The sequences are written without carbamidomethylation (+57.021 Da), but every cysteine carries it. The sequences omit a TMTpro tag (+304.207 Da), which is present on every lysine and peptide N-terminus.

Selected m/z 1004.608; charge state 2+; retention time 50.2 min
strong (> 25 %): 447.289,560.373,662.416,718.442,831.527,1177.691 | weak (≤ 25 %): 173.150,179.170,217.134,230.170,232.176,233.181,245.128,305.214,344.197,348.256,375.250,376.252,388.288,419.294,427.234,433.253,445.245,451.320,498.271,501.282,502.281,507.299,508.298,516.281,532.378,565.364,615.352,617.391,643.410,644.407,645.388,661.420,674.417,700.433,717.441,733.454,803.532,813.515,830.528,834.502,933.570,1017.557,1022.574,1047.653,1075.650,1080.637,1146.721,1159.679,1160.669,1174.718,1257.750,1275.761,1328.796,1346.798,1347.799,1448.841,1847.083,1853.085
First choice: AALTGLPFVTAPNK [very high, 99%]
PTMs: only the fixed ones
Chemical formula: C81[13C]14H156N18[15N]4O24
Theoretical neutral mass: 2007.2014 Da
Share of listed intensity explained: 88%
From protein: Fumarate hydratase, mitochondrial (FH, P07954)
Position in protein: 298-311
Stretches of unproven order: none
Explained peaks:
| m/z | ion |
|---|---|
| 451.320 | y1 |
| 565.364 | y2 |
| 662.416 | y3 |
| 733.454 | y4 |
| 834.502 | y5 |
| 933.570 | y6 |
| 1080.637 | y7 |
| 1177.691 | y8 |
| 1347.799 | y10 |
| 1448.841 | y11 |
| 376.252 | b1 |
| 447.289 | b2 |
| 560.373 | b3 |
| 661.420 | b4 |
| 718.442 | b5 |
| 831.527 | b6 |
| 1075.650 | b8 |
| 1174.718 | b9 |
| 1275.761 | b10 |
| 1346.798 | b11 |
| 644.407 | y3-18 |
| 645.388 | y3-17 |
| 1159.679 | y8-18 |
| 1160.669 | y8-17 |
| 643.410 | b4-18 |
| 700.433 | b5-18 |
| 813.515 | b6-18 |
| 1257.750 | b10-18 |
| 1328.796 | b11-18 |
| 348.256 | a1 |
| 419.294 | a2 |
| 532.378 | a3 |
| 803.532 | a6 |
| 1047.653 | a8 |
| 1146.721 | a9 |
| 217.134 | internal PF-28 |
| 245.128 | internal PF |
| 344.197 | internal PFV |
| 445.245 | internal PFVT |
| 516.281 | internal PFVTA |
| 305.214 | whole tag |

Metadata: Species sampled: Homo sapiens. Cells heated 3 min at 8 temperatures (41–63 °C), freeze-thaw lysis, soluble fraction digested with Lys-C/trypsin, TMTpro 16-plex labeled (two cell lines per set), HiRIEF fractionation (pI 3-10), nanoLC C18 on Q Exactive HF, DDA top5 HCD. Experimental condition: material: cells; health: childhood B cell precursor acute lymphoblastic leukemia; extract: soluble protein after heat treatment; fraction: 56. Digest: trypsin. Instrument = Q Exactive HF; fragmentation = HCD.